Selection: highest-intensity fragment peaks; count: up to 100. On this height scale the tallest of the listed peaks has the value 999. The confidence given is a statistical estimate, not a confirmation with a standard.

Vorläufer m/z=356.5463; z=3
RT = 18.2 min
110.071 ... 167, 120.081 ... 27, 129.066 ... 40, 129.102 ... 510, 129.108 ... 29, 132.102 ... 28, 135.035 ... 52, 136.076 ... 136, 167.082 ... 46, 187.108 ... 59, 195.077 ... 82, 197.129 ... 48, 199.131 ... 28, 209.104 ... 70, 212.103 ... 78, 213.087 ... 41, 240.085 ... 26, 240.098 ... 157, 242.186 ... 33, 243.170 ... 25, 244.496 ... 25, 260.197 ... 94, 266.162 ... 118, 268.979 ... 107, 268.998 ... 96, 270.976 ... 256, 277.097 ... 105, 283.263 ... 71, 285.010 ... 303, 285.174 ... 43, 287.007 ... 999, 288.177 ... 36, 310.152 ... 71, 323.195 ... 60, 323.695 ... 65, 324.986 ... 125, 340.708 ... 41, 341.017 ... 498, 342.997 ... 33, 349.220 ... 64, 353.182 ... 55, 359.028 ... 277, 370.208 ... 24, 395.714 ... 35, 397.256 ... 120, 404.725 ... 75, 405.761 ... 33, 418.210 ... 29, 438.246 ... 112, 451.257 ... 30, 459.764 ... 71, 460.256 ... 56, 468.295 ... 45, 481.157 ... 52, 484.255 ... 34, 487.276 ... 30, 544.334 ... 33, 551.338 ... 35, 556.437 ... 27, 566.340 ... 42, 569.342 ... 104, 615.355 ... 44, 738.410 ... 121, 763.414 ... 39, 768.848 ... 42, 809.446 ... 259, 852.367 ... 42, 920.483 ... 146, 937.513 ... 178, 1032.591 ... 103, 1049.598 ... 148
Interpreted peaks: 110.07 = H immonium; 132.10 = y_1; 199.13 = y_3^2; 240.10 = b_2-H2O; 242.19 = y_2-H2O; 243.17 = y_2-NH3; 260.20 = y_2; 285.17 = y_5^2; 340.71 = y_6-NH3^2; 349.22 = y_6^2; 353.18 = b_3-H2O; 395.71 = b_7-H2O^2; 397.26 = y_3; 405.76 = y_7^2; 459.76 = b_8-H2O^2; 460.26 = b_8-NH3^2; 468.30 = y_4; 569.34 = y_5
Ranked matches:
- QEIKTAHKL: 99%
PTMs: none
Chemical formula: C47H82N14O14
Monoisotopic mass: 1066.6135 Da
Mass error: +3.3 ppm
Explained intensity: 16%
Order not fixed by the main ion series: Q1-E2

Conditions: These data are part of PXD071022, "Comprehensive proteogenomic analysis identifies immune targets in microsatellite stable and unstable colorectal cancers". Sample organism: Homo sapiens. Experimental condition: material: primary tumor tissue (colon); clinical group: colorectal signet ring cell carcinoma; extract: HLA class I peptides (W6/32 immunoprecipitation). No protease was used to prepare these peptides. Source instrument: Orbitrap Ascend.